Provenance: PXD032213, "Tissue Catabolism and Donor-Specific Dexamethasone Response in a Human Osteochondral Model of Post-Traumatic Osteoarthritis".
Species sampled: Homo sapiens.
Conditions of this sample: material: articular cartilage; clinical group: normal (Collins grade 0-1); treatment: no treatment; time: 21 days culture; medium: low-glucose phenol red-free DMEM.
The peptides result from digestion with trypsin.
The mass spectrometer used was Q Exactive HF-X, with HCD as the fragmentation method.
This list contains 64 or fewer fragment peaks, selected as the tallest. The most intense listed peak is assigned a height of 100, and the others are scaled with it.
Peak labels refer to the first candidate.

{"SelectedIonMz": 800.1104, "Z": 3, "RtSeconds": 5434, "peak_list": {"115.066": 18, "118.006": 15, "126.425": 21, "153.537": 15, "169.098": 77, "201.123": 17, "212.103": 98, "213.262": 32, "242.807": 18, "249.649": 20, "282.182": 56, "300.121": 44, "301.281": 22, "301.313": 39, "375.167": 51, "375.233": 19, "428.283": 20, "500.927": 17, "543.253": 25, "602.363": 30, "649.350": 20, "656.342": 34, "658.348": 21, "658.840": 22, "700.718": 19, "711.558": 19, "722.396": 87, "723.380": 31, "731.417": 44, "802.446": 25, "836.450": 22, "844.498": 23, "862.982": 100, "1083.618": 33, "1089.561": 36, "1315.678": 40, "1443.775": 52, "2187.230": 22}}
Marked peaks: 375.23: y3; 602.36: y5; 731.42: y6; 844.50: y7; 1315.68: y12; 658.35: y12^2; 428.28: b4; 802.45: b7; 1083.62: b10; 649.35: y12-H2O^2; 282.18: int PAI; 300.12: int PSD; 375.17: int PNY; 543.25: int PNYPA; 656.34: int PNYPAI
Suggested sequence: KVSLPNYPAIPSDATLEVQSLR 90%
PTMs: none
Calculated mass: 2397.2904 Da
Mass error: +7.9 ppm
Cleavages seen: 7 of 21
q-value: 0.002
Protein: Aggrecan core protein (ACAN, P16112)
Taxon: Homo sapiens